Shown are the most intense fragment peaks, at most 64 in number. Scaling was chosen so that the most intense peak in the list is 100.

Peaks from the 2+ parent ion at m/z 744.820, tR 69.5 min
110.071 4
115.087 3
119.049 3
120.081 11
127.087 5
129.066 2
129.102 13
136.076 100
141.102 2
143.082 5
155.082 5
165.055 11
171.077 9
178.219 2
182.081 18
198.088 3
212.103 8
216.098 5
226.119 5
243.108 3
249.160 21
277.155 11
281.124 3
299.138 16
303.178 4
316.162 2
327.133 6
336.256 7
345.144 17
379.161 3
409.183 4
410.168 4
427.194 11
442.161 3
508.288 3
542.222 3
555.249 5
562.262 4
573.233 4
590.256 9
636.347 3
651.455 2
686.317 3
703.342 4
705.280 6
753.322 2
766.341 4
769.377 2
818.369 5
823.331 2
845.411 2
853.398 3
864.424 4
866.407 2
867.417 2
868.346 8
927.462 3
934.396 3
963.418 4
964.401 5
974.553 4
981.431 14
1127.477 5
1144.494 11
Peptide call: LYYDPNSQYYY, probability 0.99
Mods: none
Share of listed intensity explained: 59%
Cleavages seen: 6 of 10
Stretches of unproven order: L1-Y2, Y3-D4, P5-N6, S7-Q8
Marked peaks:
110.071 4 ?
115.087 3 ?
119.049 3 ?
120.081 11 ?
127.087 5 ?
129.066 2 ?
129.102 13 ?
136.076 100 immonium Y
141.102 2 ?
143.082 5 ?
155.082 5 ?
165.055 11 ?
171.077 9 ?
178.219 2 ?
182.081 18 y1+
198.088 3 int. SQ-H2O
212.103 8 int. PN
216.098 5 int. SQ
226.119 5 ?
243.108 3 ?
249.160 21 a2+
277.155 11 b2+
281.124 3 ?
299.138 16 ?
303.178 4 ?
316.162 2 ?
327.133 6 y2-H2O+
336.256 7 ?
345.144 17 y2+
379.161 3 int. SQY
409.183 4 ?
410.168 4 ?
427.194 11 int. PNSQ
442.161 3 int. YYD
508.288 3 ?
542.222 3 int. SQYY
555.249 5 b4+
562.262 4 ?
573.233 4 ?
590.256 9 int. PNSQY
636.347 3 ?
651.455 2 ?
686.317 3 ?
703.342 4 ?
705.280 6 ?
753.322 2 int. PNSQYY
766.341 4 b6+
769.377 2 ?
818.369 5 ?
823.331 2 ?
845.411 2 ?
853.398 3 ?
864.424 4 ?
866.407 2 ?
867.417 2 ?
868.346 8 ?
927.462 3 ?
934.396 3 y7+
963.418 4 b8-H2O+
964.401 5 b8-NH3+
974.553 4 ?
981.431 14 b8+
1127.477 5 b9-NH3+
1144.494 11 b9+

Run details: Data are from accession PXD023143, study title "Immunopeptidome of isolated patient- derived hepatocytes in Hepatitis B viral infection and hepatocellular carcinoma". Organism: Homo sapiens. Conditions of this sample: extract: HLA-I bound peptides (immunoprecipitation). The samples were not digested with a protease. The fragmentation method was HCD, and the measurements were made on Orbitrap Fusion Lumos.